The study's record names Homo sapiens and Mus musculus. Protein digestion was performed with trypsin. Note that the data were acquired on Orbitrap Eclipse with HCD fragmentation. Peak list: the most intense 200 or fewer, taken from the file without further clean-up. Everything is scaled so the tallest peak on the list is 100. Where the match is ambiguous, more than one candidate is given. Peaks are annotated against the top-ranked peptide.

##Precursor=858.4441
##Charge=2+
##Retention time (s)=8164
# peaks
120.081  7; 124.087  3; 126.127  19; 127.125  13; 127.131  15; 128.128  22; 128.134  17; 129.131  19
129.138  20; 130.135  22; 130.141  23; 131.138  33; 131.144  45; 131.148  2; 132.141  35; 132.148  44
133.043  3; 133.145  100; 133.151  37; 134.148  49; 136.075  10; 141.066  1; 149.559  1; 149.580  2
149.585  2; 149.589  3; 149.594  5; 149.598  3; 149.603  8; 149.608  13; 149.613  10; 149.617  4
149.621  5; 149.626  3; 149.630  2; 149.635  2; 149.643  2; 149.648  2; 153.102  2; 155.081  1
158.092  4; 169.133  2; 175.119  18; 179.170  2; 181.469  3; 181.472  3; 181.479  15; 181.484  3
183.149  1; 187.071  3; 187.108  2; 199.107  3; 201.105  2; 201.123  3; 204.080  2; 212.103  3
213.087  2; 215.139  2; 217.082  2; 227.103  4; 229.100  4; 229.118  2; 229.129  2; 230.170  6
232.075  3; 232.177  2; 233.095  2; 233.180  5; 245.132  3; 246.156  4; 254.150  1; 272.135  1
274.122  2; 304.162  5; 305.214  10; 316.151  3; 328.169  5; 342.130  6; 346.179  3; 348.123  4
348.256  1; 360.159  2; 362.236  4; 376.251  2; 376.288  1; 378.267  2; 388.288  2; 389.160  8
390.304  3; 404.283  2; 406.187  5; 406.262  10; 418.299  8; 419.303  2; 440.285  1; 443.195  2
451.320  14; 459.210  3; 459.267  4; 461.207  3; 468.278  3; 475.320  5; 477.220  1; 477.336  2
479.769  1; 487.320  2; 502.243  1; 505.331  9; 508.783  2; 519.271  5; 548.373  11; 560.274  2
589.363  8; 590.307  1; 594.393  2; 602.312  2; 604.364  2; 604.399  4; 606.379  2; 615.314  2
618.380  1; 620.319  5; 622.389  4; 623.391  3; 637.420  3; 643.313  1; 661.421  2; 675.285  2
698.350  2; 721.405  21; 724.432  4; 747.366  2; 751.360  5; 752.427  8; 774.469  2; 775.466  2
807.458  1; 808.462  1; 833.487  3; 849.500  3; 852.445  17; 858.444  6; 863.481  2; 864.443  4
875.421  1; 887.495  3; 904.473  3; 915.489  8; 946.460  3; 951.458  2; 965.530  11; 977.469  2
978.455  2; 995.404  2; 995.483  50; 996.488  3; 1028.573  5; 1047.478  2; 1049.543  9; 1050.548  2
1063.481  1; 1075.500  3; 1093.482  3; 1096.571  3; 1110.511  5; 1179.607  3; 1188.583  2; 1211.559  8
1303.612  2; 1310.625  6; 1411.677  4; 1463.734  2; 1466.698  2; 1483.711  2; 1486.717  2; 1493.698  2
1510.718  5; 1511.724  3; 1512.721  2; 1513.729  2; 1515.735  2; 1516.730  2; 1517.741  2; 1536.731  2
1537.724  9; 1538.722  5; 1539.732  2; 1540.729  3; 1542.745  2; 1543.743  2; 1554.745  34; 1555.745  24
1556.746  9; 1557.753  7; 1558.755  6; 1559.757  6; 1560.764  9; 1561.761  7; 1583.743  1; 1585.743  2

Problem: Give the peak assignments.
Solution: 175.119: y1 +R; 246.156: y2 +A; 406.187: y3 +C[Carbamidomethyl]; 519.271: y4 +I; 620.319: y5 +T; 751.360: y6 +M; 864.443: y7 +L; 995.483: y8 +M; 1110.511: y9 +D; 1211.559: y10 +T; 1310.625: y11 +V; 406.262: b1 +[TMTpro]-T; 505.331: b2 +V; 606.379: b3 +T; 721.405: b4 +D; 852.445: b5 +M; 965.530: b6 +L; 1096.571: b7 +M; 158.092: y1-17; 229.129: y2-17; 389.160: y3-17; 502.243: y4-17; 602.312: y5-18; 977.469: y8-18; 978.455: y8-17; 1093.482: y9-17; 487.320: b2-18; 1179.607: b8-18; 378.267: a1; 477.336: a2; 858.444: prec^2+; 316.151: int(VTD); 328.169: int(LMT-18); 346.179: int(LMT); 348.123: int(TDM); 360.159: int(DML); 459.267: int(LMTI); 461.207: int(TDML); 477.220: int(MLMT); 133.043: C(cam) immonium; 305.214: cleaved tag; 126.127: reporter ion; 127.125: reporter ion; 127.131: reporter ion; 128.128: reporter ion; 128.134: reporter ion; 129.131: reporter ion; 129.138: reporter ion; 130.135: reporter ion; 130.141: reporter ion; 131.138: reporter ion; 131.144: reporter ion; 131.148: reporter ion; 132.141: reporter ion; 132.148: reporter ion; 133.145: reporter ion; 133.151: reporter ion; 134.148: reporter ion; 996.488: y8 iso1

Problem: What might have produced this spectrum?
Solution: [TMTpro]-TVTDMLMTIC[Carbamidomethyl]AR (0.99)

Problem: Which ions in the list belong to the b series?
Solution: b1, b2, b3, b4, b5, b6 and b7.